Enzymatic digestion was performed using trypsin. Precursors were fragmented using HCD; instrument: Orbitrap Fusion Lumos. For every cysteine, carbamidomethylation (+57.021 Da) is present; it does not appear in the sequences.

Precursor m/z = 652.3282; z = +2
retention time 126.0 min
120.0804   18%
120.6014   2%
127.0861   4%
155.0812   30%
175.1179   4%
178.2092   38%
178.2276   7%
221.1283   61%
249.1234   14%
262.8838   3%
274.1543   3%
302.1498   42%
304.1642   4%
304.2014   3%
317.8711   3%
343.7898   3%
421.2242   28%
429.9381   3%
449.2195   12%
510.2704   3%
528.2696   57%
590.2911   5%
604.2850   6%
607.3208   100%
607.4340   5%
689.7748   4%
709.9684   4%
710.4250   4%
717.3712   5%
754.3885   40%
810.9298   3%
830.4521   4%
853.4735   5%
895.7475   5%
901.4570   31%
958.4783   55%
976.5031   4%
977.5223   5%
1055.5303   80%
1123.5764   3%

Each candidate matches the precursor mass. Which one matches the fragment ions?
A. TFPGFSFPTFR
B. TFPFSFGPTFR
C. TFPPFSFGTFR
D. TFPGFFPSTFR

The answer is TFPGFFPSTFR, option D.

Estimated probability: 0.99
What each peak is: 120.0804: imm F, 127.0861: int PG-CO, 155.0812: int PG, 175.1179: y1, 221.1283: a2, 249.1234: b2, 302.1498: int FPG, 304.1642: y5^2, 449.2195: int FPGF, 510.2704: y4, 528.2696: y9^2, 590.2911: y5-NH3, 607.3208: y5, 754.3885: y6, 901.4570: y7, 958.4783: y8, 1055.5303: y9